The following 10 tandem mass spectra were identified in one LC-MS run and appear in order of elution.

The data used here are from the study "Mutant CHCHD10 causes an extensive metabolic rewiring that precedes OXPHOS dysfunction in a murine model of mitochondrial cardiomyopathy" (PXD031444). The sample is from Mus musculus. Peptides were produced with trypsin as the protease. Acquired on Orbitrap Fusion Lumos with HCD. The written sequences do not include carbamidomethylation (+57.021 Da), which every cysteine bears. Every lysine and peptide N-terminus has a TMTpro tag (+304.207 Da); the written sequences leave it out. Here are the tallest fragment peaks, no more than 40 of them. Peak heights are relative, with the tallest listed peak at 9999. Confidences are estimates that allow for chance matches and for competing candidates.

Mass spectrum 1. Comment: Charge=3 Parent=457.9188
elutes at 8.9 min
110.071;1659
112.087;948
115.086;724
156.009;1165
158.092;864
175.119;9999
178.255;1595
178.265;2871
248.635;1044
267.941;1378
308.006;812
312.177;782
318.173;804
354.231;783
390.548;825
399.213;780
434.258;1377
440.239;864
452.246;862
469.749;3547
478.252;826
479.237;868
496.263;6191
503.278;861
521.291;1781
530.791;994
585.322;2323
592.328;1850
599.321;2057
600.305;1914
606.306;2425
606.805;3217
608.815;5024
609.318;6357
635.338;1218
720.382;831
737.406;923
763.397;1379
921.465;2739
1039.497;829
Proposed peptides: {"ESAQRPSHR": "very high"}
Peaks accounted for:
  175.119 y1
  496.263 y4
  469.749 y8 2+
  921.465 y8-NH3
  599.321 b8 2+
  592.328 b3
  521.291 b2
  110.071 imm(H)
  763.397 y6-NH3
  434.258 b1
  635.338 y5-NH3
  248.635 y4 2+
  530.791 b7 2+
  112.087 imm(R-NH3)
  479.237 y4-NH3
  158.092 y1-NH3
  452.246 precursor-NH3 3+
  503.278 b2-H2O
  720.382 b4
  478.252 y4-H2O
  318.173 y5-NH3 2+
  312.177 y2
  399.213 y3

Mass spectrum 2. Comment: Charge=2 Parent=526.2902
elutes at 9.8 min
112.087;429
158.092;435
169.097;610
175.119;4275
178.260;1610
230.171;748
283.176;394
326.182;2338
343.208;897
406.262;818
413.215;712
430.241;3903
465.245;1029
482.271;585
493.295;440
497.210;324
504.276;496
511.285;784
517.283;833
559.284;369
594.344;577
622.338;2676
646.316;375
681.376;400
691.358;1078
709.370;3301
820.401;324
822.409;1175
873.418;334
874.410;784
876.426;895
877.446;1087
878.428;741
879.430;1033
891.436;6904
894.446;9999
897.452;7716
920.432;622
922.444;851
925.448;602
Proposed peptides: {"TSESPAR": "very high"}
Peaks accounted for:
  175.119 y1
  430.241 y4
  709.370 b4
  622.338 b3
  326.182 y3-NH3
  691.358 b4-H2O
  343.208 y3
  517.283 precursor-H2O 2+
  406.262 b1
  413.215 y4-NH3
  594.344 a3
  493.295 b2
  158.092 y1-NH3
  112.087 imm(R-NH3)
  681.376 a4
  646.316 y6
  559.284 y5

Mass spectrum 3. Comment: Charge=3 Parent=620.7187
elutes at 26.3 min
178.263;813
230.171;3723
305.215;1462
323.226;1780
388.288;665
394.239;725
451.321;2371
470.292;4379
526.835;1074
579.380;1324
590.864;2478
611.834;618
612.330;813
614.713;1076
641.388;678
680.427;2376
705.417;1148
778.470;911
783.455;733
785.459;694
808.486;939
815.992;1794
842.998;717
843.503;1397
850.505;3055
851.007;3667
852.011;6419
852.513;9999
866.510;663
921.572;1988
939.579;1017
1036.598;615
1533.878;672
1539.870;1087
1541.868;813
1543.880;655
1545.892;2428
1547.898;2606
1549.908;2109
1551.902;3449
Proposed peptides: {"SKDLQTQK": "very high"}
Peaks accounted for:
  470.292 b3 2+
  590.864 b5 2+
  680.427 y3
  451.321 y1
  921.572 y5
  305.215 tag ion
  579.380 y2
  705.417 b7 2+
  614.713 precursor-H2O 3+
  526.835 b4 2+
  939.579 b3
  808.486 y4
  641.388 b6 2+
  1036.598 y6

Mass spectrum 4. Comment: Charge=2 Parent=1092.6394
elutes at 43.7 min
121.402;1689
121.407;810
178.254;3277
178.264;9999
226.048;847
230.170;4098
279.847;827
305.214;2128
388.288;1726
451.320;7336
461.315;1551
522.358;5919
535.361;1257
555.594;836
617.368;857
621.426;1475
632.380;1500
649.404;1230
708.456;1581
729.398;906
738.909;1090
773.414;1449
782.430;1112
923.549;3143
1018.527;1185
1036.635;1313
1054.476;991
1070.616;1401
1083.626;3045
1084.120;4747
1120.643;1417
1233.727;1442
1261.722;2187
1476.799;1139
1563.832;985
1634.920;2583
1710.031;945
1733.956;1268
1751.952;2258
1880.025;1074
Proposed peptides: {"RGNNTTSLLSQSVAK": "very high"}
Peaks accounted for:
  451.320 y1
  522.358 y2
  1084.120 precursor-NH3 2+
  923.549 y6
  1083.626 precursor-H2O 2+
  1261.722 b9
  305.214 tag ion
  708.456 y4
  461.315 b1
  632.380 b3
  621.426 y3
  773.414 b12-H2O 2+
  1233.727 a9
  1036.635 y7
  1733.956 b14
  1018.527 b7-NH3
  1476.799 b11
  782.430 b12 2+
  738.909 b11 2+
  1563.832 b12
  729.398 b4-NH3

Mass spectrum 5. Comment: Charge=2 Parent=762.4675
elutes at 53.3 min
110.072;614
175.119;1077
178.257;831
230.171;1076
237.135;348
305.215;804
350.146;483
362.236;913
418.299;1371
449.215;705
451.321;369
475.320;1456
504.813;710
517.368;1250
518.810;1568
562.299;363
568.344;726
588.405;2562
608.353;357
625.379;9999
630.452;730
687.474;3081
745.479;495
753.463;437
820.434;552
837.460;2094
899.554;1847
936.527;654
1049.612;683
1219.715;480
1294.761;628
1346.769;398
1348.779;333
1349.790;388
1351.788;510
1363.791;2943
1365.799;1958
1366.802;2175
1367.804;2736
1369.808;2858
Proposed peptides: {"GLLVPDHVITR": "very high"}
Peaks accounted for:
  625.379 y5
  687.474 b4
  588.405 b3
  837.460 y7
  899.554 b6
  518.810 b7 2+
  475.320 b2
  175.119 y1
  362.236 b1
  305.215 tag ion
  568.344 b8 2+
  449.215 VPDH internal
  1049.612 y9
  936.527 y8
  110.072 imm(H)
  820.434 y7-NH3
  350.146 PDH internal
  753.463 precursor-H2O 2+
  562.299 PDHVI internal
  608.353 y5-NH3
  237.135 HV internal

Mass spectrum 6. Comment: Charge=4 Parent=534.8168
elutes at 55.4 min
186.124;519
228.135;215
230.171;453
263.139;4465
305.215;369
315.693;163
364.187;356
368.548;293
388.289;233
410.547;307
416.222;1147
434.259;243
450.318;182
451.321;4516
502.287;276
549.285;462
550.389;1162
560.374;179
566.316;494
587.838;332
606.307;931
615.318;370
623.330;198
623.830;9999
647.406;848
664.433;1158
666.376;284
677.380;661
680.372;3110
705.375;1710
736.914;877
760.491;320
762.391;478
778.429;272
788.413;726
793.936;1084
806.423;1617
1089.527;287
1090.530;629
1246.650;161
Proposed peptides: {"HLREYQDLLNVK": "very high"}
Peaks accounted for:
  623.830 b7 2+
  451.321 y1
  680.372 b8 2+
  550.389 y2
  664.433 y3
  416.222 b7 3+
  793.936 b10 2+
  736.914 b9 2+
  647.406 y3-NH3
  566.316 b6 2+
  615.318 b7-NH3 2+
  305.215 tag ion
  760.491 y4-NH3
  502.287 b5 2+
  228.135 LN internal
  1246.650 b7

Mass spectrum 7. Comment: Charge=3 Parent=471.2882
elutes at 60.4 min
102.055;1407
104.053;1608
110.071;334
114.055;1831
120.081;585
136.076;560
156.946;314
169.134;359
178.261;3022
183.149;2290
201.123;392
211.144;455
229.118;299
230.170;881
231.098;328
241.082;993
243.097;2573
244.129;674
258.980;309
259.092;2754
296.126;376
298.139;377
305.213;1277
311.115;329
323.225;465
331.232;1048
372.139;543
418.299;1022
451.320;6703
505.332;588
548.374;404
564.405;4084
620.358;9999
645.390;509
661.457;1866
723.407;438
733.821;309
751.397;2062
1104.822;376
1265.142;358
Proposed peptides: {"LSDMPLK": "very high"}
Peaks accounted for:
  620.358 b3
  451.320 y1
  564.405 y2
  183.149 PL-CO internal
  751.397 b4
  661.457 y3
  104.053 imm(M)
  305.213 tag ion
  331.232 y3 2+
  418.299 b1
  505.332 b2
  211.144 PL internal
  723.407 a4

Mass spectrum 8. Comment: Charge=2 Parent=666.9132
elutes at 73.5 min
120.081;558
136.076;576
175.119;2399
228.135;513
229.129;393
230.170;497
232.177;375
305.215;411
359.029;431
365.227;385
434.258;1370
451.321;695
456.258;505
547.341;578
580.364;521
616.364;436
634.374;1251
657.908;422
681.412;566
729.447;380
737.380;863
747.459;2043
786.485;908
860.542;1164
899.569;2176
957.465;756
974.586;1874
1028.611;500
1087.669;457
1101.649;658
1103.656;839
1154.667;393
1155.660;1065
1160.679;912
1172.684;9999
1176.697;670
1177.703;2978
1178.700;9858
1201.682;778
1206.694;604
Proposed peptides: {"EISILNIAR": "very high"}
Peaks accounted for:
  175.119 y1
  899.569 y8
  747.459 b4
  974.586 b6
  434.258 b1
  634.374 b3
  860.542 b5
  786.485 y7
  547.341 b2
  456.258 y4-NH3
  1087.669 b7
  616.364 b3-H2O
  657.908 precursor-H2O 2+
  305.215 tag ion
  229.129 y2-NH3
  729.447 b4-H2O

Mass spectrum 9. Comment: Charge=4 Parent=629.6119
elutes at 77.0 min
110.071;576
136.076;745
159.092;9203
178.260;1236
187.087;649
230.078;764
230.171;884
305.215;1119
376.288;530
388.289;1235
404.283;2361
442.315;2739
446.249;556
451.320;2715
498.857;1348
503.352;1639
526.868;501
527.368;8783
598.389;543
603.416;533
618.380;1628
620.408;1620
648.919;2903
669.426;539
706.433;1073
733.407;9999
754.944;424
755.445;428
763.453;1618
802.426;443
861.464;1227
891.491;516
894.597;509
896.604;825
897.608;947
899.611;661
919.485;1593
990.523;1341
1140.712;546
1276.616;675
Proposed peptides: {"VVDDWANDGWGLKK": "very high"}
Peaks accounted for:
  733.407 b4
  159.092 imm(W)
  527.368 y4 2+
  648.919 y6 2+
  442.315 y2 2+
  451.320 y1
  404.283 b1
  503.352 b2
  618.380 b3
  620.408 y5 2+
  763.453 y8 2+
  919.485 b5
  498.857 y3 2+
  990.523 b6
  305.215 tag ion
  706.433 y7 2+
  230.078 ND internal
  1276.616 b9
  603.416 GLK internal
  376.288 a1
  891.491 a5
  755.445 y8-NH3 2+ M+1
  754.944 y8-NH3 2+

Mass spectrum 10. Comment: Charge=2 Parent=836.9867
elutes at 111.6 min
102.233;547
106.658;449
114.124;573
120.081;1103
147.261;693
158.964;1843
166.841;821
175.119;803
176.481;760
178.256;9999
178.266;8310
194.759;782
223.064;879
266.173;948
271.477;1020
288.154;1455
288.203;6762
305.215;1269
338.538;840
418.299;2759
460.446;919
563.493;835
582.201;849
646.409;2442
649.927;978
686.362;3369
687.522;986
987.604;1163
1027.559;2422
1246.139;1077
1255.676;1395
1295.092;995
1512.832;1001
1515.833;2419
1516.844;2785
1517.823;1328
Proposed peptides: {"LLDLVEPWDLR": "very high"}
Peaks accounted for:
  288.203 y2
  686.362 y5
  418.299 b1
  646.409 b3
  1027.559 y8
  1255.676 y10
  305.215 tag ion
  987.604 b6
  175.119 y1